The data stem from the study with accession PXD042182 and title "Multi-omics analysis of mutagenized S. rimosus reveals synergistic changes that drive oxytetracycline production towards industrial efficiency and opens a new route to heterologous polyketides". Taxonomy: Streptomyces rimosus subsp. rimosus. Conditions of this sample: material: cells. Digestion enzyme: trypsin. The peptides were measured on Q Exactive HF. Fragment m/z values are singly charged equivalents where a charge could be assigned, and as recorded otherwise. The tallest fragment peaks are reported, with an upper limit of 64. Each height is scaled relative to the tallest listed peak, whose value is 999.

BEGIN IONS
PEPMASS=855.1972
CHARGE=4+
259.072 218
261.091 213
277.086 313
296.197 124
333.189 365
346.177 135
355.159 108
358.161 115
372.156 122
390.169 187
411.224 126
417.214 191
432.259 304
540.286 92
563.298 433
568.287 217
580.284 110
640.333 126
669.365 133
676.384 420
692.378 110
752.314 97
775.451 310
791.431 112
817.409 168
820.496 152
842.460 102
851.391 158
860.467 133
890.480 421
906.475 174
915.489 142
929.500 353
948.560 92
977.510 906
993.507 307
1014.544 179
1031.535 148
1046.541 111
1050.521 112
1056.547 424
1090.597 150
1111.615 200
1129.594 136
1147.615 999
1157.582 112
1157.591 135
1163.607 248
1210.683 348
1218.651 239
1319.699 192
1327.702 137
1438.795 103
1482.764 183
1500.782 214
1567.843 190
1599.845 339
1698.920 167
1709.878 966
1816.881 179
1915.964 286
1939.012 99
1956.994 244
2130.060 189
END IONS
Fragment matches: 333.189 is y3 +TGR, 432.259 is y4 +V, 563.298 is y5 +M, 676.384 is y6 +L, 775.451 is y7 +V, 890.480 is y8 +D, 977.510 is y9 +S, 1090.597 is y10 +L, 1147.615 is y11 +G, 1218.651 is y12 +A, 1319.699 is y13 +T, 277.086 is b2 +EM[Oxidation], 390.169 is b3 +L, 669.365 is b12++, 1500.782 is b13 +Y, 1599.845 is b14 +V, 1698.920 is b15 +V, 1956.994 is b17 +EE, 259.072 is b2-H2O, 372.156 is b3-H2O, 568.287 is b5-H2O, 1482.764 is b13-H2O, 296.197 is int(PVV), 358.161 is int(VEE), 411.224 is int(PVVD)
Candidates, best first:
1. EM[Oxidation]LPVVDKPAIQYVVEEAATAGLSDVLMVTGR | confident
Molecular formula: C150H249N37O49S2
Calculated mass: 3416.7571 Da
Precursor error: +0.7 ppm
Share of listed intensity explained: 50%
Source protein: UTP--glucose-1-phosphate uridylyltransferase (gtaB, A0ABY3Z6V7)
Residues: 51-82
Species: Streptomyces rimosus
Measured neutral mass: 3416.760 Da